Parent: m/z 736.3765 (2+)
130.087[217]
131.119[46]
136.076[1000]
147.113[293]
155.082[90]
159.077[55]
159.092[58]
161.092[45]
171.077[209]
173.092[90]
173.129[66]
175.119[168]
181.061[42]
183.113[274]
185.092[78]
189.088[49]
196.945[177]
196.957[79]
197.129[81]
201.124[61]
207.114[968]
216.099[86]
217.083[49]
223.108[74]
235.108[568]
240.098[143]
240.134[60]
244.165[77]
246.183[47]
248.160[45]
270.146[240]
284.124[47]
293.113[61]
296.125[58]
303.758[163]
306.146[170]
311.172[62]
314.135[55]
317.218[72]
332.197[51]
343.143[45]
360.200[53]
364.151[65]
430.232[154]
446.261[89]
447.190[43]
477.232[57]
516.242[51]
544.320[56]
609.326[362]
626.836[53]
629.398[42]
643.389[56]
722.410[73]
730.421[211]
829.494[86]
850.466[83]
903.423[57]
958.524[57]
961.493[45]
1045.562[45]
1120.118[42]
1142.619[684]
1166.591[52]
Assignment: AYATSQQIYEAVK
Reliability: secure, 99%
Formula: C66H102N16O22
Theoretical neutral mass: 1470.7355 Da
Mass error: +2.0 ppm
Explained intensity: 54%
Backbone bonds with an ion: 9 of 12
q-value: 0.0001
Matched peaks: 130.087 y1-NH3, 136.076 imm. Y, 147.113 y1, 155.082 internal AT-H2O, 161.092 internal TS-CO, 171.077 internal TS-H2O, 173.092 internal AT, 189.088 internal TS, 207.114 a2, 216.099 internal SQ, 235.108 b2, 246.183 y2, 293.113 internal YE, 306.146 b3, 317.218 y3, 364.151 internal YEA, 446.261 y4, 477.232 internal IYEA, 609.326 y5, 722.410 y6, 850.466 y7, 961.493 y8-NH3

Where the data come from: The sample is from Equus caballus. Sample conditions: material: dental pulp of cheek tooth; extract: guanidine hydrochloride extract. Proteolysis was carried out with trypsin. The mass spectrometer was Q Exactive HF.